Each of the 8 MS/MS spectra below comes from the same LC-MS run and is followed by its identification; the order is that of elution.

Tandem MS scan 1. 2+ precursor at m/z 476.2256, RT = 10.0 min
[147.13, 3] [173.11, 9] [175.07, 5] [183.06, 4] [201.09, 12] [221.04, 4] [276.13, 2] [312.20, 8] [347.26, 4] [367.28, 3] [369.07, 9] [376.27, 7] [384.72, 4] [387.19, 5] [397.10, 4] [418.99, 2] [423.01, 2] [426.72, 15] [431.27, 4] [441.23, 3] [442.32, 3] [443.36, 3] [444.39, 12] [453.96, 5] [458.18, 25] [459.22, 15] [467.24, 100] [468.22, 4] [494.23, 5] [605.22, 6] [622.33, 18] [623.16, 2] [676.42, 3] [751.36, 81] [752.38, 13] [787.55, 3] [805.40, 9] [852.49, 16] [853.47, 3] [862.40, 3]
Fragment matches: {"147.13": "y1", "173.11": "a2", "183.06": "b2-H2O", "201.09": "b2", "276.13": "y2", "312.20": "b3-H2O", "347.26": "y3", "376.27": "y6 2+", "426.72": "y7 2+", "441.23": "b4-NH3", "458.18": "b4", "467.24": "prec-H2O 2+", "494.23": "y4", "622.33": "y5", "623.16": "y5 isotope", "676.42": "b6", "751.36": "y6", "752.38": "y6 isotope", "805.40": "b7", "852.49": "y7", "853.47": "y7 isotope"}
Rank 1: VTEQM(ox)AEK (99%)

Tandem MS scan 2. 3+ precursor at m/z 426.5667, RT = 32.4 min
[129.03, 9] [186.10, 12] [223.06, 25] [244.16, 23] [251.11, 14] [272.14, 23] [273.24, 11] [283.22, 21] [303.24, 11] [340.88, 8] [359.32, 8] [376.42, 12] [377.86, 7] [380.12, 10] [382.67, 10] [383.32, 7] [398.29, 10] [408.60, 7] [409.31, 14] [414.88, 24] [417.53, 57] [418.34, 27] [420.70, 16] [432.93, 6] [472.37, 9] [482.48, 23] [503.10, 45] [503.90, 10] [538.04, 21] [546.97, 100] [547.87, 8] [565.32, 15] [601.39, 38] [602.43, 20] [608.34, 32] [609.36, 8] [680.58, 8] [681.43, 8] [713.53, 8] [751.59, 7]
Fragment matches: {"186.10": "b2", "303.24": "y2", "340.88": "y5 2+", "376.42": "y6 2+", "420.70": "prec-H2O 3+", "432.93": "y7 2+", "482.48": "y8 2+", "546.97": "y9 2+", "565.32": "y4", "713.53": "b7", "751.59": "y6"}
Rank 1: GKEVIADFDKR (99%)

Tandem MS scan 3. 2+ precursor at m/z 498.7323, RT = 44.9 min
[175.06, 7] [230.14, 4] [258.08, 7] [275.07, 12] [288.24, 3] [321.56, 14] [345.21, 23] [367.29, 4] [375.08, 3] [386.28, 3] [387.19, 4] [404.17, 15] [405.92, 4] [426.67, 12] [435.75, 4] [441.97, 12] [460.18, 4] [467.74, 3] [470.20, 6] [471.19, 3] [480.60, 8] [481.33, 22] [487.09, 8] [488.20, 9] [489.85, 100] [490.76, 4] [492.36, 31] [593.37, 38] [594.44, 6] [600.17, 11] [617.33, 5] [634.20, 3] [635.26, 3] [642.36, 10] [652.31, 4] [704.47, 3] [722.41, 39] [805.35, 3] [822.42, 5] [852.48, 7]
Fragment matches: {"175.06": "y1", "258.08": "b2-NH3", "275.07": "b2", "288.24": "y2", "345.21": "y3", "386.28": "b3-H2O", "387.19": "b3-NH3", "404.17": "b3", "487.09": "b4-H2O", "488.20": "b4-NH3", "489.85": "prec-H2O 2+", "492.36": "y4", "593.37": "y5", "594.44": "y5 isotope", "634.20": "b5-H2O", "635.26": "b5-NH3", "652.31": "b5", "704.47": "y6-H2O", "722.41": "y6", "805.35": "b7-NH3", "822.42": "b7"}
Rank 1: C(cam)NETFGLR (99%)

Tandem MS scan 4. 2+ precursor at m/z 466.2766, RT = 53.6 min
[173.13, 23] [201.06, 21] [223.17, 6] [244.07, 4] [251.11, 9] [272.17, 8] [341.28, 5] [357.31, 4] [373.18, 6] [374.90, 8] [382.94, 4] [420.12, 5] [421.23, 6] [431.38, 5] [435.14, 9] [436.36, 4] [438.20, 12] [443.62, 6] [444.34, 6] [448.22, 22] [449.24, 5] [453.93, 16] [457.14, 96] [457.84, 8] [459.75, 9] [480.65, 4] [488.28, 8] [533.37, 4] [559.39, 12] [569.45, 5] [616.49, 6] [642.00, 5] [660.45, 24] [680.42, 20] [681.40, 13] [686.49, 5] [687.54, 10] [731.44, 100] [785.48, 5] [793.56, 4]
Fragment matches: {"173.13": "a2", "201.06": "b2", "272.17": "b3", "373.18": "b4", "444.34": "b5", "457.14": "prec-H2O 2+", "488.28": "y4", "559.39": "y5", "660.45": "y6", "686.49": "b7", "731.44": "y7", "785.48": "b8"}
Rank 1: SLATAIEVK (99%)

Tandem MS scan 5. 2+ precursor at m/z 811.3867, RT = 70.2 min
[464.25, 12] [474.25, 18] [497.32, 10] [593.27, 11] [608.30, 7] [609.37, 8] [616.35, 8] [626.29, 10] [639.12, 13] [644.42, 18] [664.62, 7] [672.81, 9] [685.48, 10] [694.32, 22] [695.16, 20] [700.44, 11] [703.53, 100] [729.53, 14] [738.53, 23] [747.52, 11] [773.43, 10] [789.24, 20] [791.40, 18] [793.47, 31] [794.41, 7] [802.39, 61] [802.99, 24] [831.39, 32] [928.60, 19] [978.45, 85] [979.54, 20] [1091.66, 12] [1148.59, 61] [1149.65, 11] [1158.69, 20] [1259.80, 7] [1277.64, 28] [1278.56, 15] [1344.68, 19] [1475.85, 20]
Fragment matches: {"464.25": "y3", "474.25": "b4", "593.27": "y4", "616.35": "a6", "626.29": "b6-H2O", "644.42": "b6", "672.81": "b11 2+", "694.32": "y5", "703.53": "y11 2+", "738.53": "b12 2+", "773.43": "b7-H2O", "791.40": "b7", "802.39": "prec-H2O 2+", "831.39": "y6", "928.60": "b8", "978.45": "y7", "979.54": "y7 isotope", "1091.66": "y8", "1148.59": "y9", "1149.65": "y9 isotope", "1158.69": "b10", "1259.80": "y10-H2O", "1277.64": "y10", "1278.56": "y10 isotope", "1344.68": "b11"}
Rank 1: TDKEGIFHTEWMK (99%)

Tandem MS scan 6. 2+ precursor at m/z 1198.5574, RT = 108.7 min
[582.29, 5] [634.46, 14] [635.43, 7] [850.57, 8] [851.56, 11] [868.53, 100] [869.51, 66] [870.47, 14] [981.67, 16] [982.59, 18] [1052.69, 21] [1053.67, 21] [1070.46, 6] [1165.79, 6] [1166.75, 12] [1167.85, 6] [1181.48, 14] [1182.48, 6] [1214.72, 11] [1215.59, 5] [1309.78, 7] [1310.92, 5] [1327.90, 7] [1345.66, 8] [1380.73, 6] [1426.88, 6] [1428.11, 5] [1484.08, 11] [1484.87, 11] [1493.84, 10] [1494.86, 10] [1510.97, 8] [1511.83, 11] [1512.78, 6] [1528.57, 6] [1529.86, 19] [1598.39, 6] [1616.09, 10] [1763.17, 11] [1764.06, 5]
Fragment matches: {"634.46": "y6", "635.43": "b6", "850.57": "y8-H2O", "851.56": "y8-NH3", "868.53": "y8", "869.51": "y8 isotope", "981.67": "y9", "1052.69": "y10", "1165.79": "y11", "1214.72": "b11-NH3", "1215.59": "b11-NH3 isotope", "1426.88": "y13", "1484.08": "y14", "1510.97": "b14-H2O", "1511.83": "b14-NH3", "1512.78": "b14-NH3 isotope"}
Rank 1: EETSSTFMGNFIAIPHGTEEAK (90%)

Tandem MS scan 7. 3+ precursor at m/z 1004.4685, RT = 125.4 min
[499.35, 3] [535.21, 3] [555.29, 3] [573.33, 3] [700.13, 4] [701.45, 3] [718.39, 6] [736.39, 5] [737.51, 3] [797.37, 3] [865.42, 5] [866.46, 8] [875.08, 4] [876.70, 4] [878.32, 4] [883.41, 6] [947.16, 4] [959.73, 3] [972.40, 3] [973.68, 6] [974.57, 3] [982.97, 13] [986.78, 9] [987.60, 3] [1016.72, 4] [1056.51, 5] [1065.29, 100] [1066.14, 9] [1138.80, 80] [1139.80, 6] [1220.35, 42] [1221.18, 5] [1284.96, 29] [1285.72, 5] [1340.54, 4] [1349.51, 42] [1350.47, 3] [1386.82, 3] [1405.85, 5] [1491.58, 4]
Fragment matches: {"535.21": "y4", "555.29": "b5-H2O", "573.33": "b5", "718.39": "b6-H2O", "736.39": "b6", "737.51": "b6 isotope", "865.42": "b7-H2O", "866.46": "b7-NH3", "883.41": "b7", "959.73": "y17 2+", "1016.72": "y18 2+", "1056.51": "y8", "1065.29": "y19 2+", "1138.80": "y20 2+", "1220.35": "y21 2+", "1284.96": "y22 2+", "1349.51": "y23 2+", "1405.85": "y24 2+"}
Rank 1: NSIEEYFPNYTGVVGTALYENDEMKK (90%)

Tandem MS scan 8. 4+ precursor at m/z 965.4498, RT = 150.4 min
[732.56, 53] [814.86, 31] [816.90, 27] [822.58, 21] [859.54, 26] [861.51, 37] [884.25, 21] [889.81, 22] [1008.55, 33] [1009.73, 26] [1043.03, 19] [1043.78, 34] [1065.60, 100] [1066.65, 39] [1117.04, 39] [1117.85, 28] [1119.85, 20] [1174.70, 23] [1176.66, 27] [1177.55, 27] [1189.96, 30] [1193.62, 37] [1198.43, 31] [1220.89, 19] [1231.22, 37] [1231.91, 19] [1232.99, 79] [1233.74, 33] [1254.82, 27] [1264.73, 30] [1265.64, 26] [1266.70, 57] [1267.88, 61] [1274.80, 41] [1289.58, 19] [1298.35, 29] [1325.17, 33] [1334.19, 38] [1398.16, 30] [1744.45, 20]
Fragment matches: {"732.56": "y6", "861.51": "y7", "1008.55": "y8", "1009.73": "y8 isotope", "1043.03": "b18 2+", "1065.60": "y9", "1066.65": "y9 isotope", "1176.66": "y10-NH3", "1193.62": "y10", "1198.43": "b20 2+", "1264.73": "y11", "1265.64": "y11 isotope", "1298.35": "b22 2+", "1398.16": "b24 2+"}
Rank 1: SLEFIEQTEGNWHSIANQFYSLAQGFENEDINK (90%)

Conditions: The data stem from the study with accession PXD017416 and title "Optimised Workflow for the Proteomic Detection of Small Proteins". The sample comes from Bacillus subtilis subsp. subtilis str. 168. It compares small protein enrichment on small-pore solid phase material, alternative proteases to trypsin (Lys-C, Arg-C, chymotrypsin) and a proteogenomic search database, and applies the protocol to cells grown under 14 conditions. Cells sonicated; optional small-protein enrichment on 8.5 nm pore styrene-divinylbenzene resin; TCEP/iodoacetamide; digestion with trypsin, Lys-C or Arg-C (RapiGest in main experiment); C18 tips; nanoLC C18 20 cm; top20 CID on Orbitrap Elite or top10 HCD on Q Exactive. Sample conditions: strain: 168 trp+; material: cells; extract: trypsin digest; method: LTQ Orbitrap Elite, CID. Protein digestion was performed with trypsin. MS2 fragmentation method: CID. Fragment m/z values are accurate only to about 0.5.